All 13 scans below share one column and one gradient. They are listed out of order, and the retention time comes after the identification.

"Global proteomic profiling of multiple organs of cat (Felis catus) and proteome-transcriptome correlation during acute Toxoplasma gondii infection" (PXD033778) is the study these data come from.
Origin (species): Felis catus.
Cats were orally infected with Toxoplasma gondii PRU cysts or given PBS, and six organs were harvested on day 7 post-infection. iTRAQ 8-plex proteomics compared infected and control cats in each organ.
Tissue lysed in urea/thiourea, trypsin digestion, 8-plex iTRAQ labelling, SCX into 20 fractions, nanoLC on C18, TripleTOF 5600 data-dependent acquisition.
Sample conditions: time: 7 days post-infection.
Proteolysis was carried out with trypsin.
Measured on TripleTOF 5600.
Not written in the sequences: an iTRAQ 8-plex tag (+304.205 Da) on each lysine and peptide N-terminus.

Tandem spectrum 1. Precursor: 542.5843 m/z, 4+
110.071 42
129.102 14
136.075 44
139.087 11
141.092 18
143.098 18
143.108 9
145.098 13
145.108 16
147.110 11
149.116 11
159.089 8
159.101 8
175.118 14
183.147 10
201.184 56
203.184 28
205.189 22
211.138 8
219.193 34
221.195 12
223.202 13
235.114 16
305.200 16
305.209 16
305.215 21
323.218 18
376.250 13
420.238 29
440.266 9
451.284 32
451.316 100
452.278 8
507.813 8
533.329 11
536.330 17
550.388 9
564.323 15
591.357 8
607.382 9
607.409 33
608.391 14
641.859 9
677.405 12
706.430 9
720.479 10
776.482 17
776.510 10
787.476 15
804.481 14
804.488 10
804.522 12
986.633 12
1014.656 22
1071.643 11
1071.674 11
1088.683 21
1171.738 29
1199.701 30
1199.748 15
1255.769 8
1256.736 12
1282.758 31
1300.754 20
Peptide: FRPVPLGQTFLGVK [very high, 99%]
Ion assignments:
y1	451.32
y3	607.41
b5²⁺	451.28
b9-H2O	1282.76
b8	1199.70
b6	1014.66
b9	1300.75
b7²⁺	536.33
cleaved tag	305.21
b4-NH3	787.48
b2	608.39
b7	1071.67
a4	776.51
b4	804.49
y4	720.48
y2	550.39
b2-NH3	591.36
b1	452.28
Retention time: 33.2 min

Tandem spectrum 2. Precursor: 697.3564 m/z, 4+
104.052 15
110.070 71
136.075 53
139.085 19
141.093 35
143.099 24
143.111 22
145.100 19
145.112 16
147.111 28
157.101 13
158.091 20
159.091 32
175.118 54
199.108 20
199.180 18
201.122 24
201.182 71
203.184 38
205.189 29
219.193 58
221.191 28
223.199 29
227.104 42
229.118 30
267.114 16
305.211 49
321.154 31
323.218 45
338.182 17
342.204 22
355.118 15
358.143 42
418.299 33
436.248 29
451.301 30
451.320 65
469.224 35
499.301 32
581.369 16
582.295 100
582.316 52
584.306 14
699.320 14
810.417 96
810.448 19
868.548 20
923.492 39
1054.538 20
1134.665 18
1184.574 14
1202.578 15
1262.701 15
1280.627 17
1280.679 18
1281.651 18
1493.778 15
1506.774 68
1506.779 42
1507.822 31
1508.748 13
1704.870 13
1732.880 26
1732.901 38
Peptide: MKEHQEDPEMLIDLMYR [very high, 99%]
Ion assignments:
y6	810.42
imm. H	110.07
y1	175.12
imm. Y	136.08
y4	582.32
cleaved tag	305.21
b7	1506.78
int PEM	358.14
y7	923.49
y3	469.22
b3²⁺	499.30
y2-NH3	321.15
b1	436.25
b9	1732.88
int LID	342.20
b2	868.55
y1-NH3	158.09
y8	1054.54
b4	1134.67
y2	338.18
y10	1280.63
imm. M	104.05
b5	1262.70
int PEMLI	584.31
a9	1704.87
Retention time: 34.6 min

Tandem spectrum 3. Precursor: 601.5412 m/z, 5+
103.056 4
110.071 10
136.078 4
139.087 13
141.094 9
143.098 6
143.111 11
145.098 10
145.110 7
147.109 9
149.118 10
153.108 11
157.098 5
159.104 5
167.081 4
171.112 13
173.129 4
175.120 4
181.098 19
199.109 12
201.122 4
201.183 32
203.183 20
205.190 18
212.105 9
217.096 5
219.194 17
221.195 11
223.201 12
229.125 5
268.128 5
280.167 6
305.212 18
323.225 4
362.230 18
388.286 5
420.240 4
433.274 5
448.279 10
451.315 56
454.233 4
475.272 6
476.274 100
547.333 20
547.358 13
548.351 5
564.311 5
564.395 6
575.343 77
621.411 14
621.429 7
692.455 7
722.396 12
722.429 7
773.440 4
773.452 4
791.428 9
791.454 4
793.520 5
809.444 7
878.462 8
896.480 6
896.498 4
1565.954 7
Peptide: GNVFSSPTVSGTPNKETAGLK [very high, 99%]
Ion assignments:
b2	476.27
b3	575.34
y1	451.32
int PT-H2O	181.10
b1	362.23
cleaved tag	305.21
int GL	171.11
a3	547.36
int PT	199.11
a2	448.28
b5-H2O	791.43
b6-H2O	878.46
y4	692.46
b5	809.44
y9	1565.95
y3	621.43
b6	896.48
y2	564.40
y5	793.52
int TV	201.12
int TV-CO	173.13
int PNKE	773.44
Retention time: 24.7 min

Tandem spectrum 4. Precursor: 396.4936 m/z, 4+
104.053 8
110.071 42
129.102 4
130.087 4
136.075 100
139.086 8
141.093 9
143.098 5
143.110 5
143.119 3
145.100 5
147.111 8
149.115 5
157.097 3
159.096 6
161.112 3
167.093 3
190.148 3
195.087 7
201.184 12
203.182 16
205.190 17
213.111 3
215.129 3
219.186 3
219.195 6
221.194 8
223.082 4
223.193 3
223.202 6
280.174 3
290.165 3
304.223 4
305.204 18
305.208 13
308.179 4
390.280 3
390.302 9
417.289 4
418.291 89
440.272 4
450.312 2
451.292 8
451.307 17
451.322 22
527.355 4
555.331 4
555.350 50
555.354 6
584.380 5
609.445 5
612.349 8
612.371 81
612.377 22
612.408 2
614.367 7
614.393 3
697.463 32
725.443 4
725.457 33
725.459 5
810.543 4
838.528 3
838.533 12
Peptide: IHGILMYK [very high, 99%]
Ion assignments:
imm. Y	136.08
b1	418.29
imm. H	110.07
a4	697.46
b3	612.38
y1	451.32
b5	838.53
a1	390.30
imm. M	104.05
int HG	195.09
b2	555.35
b4	725.46
a3	584.38
a2	527.36
a5	810.54
int HG-CO	167.09
y2	614.39
Retention time: 27.9 min

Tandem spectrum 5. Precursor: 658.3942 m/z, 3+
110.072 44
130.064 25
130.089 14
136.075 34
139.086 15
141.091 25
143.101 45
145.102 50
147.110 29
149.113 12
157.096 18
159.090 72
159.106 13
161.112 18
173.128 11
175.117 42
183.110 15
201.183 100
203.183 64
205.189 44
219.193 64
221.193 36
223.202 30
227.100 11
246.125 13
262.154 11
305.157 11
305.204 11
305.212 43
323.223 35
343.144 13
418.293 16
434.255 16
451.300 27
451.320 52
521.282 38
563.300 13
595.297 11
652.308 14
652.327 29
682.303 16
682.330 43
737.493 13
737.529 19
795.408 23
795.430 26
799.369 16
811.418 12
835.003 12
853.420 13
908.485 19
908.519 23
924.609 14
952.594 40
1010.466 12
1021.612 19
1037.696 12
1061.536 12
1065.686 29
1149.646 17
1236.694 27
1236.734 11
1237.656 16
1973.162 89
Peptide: KSQILISSWFR [very high, 99%]
Ion assignments:
p	1973.16
imm. W	159.09
cleaved tag	305.21
y5	682.33
y1	175.12
b3	952.59
b4	1065.69
y10	1236.69
y6	795.41
y7	908.49
y9	1149.65
a3	924.61
y3-NH3²⁺	246.13
a4	1037.70
y4	595.30
y2-NH3	305.16
Retention time: 34.9 min

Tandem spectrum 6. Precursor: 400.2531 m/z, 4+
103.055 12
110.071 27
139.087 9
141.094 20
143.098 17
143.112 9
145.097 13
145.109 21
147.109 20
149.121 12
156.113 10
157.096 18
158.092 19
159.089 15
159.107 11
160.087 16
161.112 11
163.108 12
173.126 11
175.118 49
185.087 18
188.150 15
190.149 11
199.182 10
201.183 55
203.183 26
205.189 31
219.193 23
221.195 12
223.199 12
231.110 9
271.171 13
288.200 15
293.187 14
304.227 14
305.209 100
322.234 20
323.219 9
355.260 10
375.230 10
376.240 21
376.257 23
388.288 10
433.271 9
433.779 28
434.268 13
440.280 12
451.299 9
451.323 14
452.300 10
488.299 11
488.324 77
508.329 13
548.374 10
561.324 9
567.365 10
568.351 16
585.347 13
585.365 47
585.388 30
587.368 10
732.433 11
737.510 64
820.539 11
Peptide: KEFPSILR [very high, 99%]
Ion assignments:
cleaved tag	305.21
y4	488.32
b1	737.51
y1	175.12
y5	585.37
b2²⁺	433.78
y1-NH3	158.09
y5-NH3	568.35
y2	288.20
y5²⁺	293.19
y2-NH3	271.17
y6	732.43
y5-H2O	567.37
Retention time: 25.9 min

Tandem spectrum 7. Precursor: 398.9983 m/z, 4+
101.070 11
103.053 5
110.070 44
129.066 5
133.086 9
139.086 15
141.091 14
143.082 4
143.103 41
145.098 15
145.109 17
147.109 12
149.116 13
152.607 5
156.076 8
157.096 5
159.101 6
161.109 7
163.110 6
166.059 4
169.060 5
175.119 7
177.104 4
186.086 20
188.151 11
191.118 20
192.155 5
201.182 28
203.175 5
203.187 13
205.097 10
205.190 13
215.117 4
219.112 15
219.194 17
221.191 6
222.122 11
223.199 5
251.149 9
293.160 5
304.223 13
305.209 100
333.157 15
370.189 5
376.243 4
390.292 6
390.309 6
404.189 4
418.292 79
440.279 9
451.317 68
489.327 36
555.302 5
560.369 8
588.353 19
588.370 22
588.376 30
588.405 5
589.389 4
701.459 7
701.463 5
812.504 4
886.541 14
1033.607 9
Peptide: LAAFGQLHK [very high, 99%]
Ion assignments:
b1	418.29
y1	451.32
imm. H	110.07
y2	588.38
int FGQ	333.16
y5	886.54
imm. Q	101.07
y6	1033.61
b3	560.37
y3	701.46
int AFGQ	404.19
Retention time: 28.4 min

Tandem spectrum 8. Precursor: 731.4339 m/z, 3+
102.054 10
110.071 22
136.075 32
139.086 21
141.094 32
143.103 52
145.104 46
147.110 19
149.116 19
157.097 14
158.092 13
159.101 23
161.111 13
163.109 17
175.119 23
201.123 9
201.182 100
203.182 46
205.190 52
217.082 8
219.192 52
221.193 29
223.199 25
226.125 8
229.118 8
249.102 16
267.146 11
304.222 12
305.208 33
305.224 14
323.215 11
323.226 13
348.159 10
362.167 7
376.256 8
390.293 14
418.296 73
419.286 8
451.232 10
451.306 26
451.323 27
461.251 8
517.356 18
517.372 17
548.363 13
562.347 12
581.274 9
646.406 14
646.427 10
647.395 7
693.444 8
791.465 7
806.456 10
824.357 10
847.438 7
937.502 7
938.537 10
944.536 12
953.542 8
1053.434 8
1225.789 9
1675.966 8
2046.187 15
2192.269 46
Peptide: IVEYEKELEK [high, 95%]
Ion assignments:
b1	418.30
imm. Y	136.08
y1	451.32
b2	517.37
b3	646.41
y2-H2O	562.35
imm. E	102.05
y3	693.44
y8	1675.97
b4-H2O	791.47
Retention time: 28.6 min

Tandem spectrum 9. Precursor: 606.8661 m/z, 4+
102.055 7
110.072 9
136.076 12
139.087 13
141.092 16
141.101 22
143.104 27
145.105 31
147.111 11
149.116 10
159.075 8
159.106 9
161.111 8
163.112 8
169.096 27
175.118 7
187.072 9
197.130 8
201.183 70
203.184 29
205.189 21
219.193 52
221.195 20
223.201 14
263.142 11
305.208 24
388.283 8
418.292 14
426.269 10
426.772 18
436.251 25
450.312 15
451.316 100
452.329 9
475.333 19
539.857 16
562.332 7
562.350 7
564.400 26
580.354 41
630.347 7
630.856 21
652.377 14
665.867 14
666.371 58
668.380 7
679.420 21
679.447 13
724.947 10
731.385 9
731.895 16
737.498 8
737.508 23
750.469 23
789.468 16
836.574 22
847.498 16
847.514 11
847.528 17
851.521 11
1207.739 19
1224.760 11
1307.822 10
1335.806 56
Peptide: KVIEEQLEPAVEK [very high, 99%]
Ion assignments:
y1	451.32
b6	1335.81
y2	580.35
b1	737.51
y4	750.47
b2	836.57
y3	679.42
b5	1207.74
b3²⁺	475.33
b8²⁺	789.47
b4²⁺	539.86
y5	847.51
b7²⁺	724.95
imm. E	102.06
y2-H2O	562.35
Retention time: 25.7 min

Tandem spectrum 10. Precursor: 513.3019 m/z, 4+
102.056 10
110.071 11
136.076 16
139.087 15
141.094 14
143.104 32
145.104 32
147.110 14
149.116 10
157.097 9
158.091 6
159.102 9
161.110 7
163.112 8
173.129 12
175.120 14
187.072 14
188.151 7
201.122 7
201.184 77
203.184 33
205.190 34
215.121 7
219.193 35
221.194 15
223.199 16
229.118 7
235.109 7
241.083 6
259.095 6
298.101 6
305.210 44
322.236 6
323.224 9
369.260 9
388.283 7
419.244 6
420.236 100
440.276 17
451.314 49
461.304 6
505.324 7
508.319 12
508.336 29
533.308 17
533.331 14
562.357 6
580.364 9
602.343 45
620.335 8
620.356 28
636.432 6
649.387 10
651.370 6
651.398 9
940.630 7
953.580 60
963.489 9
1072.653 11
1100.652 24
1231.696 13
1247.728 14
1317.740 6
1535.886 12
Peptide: DLSLDDFKGK [very high, 99%]
Ion assignments:
b1	420.24
y1	451.31
b3-H2O	602.34
cleaved tag	305.21
y2	508.34
b3	620.36
b6	963.49
a2	505.32
y3	940.63
y6	1317.74
Retention time: 26.7 min

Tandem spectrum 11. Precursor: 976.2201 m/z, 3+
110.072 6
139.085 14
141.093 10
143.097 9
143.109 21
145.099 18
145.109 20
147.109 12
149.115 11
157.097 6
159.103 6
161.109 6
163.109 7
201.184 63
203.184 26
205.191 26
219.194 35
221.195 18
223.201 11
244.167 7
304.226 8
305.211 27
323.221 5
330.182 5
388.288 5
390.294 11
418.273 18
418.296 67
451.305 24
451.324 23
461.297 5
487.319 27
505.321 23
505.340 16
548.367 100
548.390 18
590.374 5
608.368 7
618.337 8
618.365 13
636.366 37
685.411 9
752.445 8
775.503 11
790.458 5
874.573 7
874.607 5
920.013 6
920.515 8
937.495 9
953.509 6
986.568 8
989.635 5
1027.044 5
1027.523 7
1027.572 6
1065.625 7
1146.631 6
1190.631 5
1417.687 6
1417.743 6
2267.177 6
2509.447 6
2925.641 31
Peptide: ISMPGFKGEGPEVDVNLPK [very high, 99%]
Ion assignments:
y2	548.37
b1	418.30
b3	636.37
b2-H2O	487.32
cleaved tag	305.21
b2	505.32
y1	451.32
b3-H2O	618.37
a1	390.29
y4	775.50
b7²⁺	685.41
b6	937.50
y13-H2O²⁺	986.57
int PGFKGE	920.52
a3	608.37
y5	874.57
b12²⁺	920.01
b14²⁺	1027.04
b5	790.46
Retention time: 31.9 min

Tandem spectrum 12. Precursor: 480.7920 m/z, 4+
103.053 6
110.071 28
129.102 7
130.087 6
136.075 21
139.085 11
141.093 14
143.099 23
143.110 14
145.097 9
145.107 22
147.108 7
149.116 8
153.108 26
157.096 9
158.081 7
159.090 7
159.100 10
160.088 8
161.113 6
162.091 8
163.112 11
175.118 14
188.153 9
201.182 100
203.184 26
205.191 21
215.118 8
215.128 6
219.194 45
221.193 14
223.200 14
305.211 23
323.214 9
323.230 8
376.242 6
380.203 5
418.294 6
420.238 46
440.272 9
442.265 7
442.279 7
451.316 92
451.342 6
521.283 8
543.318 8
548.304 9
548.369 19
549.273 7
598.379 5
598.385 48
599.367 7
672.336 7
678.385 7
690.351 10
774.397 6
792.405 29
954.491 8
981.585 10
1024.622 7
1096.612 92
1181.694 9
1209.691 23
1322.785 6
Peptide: DEKDLLFK [very high, 99%]
Ion assignments:
b4	1096.61
y1	451.32
y2	598.39
b1	420.24
cleaved tag	305.21
b5	1209.69
b3	981.59
a5	1181.69
a2	521.28
b2	549.27
b6	1322.79
Retention time: 25.2 min

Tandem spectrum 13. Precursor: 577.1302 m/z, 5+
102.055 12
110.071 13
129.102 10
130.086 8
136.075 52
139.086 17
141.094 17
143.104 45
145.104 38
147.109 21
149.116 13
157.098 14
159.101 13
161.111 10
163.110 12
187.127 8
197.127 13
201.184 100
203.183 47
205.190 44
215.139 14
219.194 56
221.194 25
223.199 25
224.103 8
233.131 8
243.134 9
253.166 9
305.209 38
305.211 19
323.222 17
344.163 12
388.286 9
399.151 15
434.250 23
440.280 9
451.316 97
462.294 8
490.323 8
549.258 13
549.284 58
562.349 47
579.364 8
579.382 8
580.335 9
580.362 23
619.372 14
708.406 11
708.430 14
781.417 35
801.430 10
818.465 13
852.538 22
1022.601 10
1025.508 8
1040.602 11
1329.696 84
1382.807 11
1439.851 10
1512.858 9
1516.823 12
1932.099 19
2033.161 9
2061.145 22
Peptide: EDLRLPEGDLGKEIEQK [very high, 99%]
Ion assignments:
y1	451.32
b9	1329.70
b2	549.28
y2-NH3	562.35
b1	434.25
b13	2061.15
cleaved tag	305.21
b12	1932.10
int PEGD	399.15
int GKE	619.37
y3	708.43
b4	818.47
imm. E	102.06
y7	1439.85
b4-NH3	801.43
a13	2033.16
y2	579.38
Retention time: 27.6 min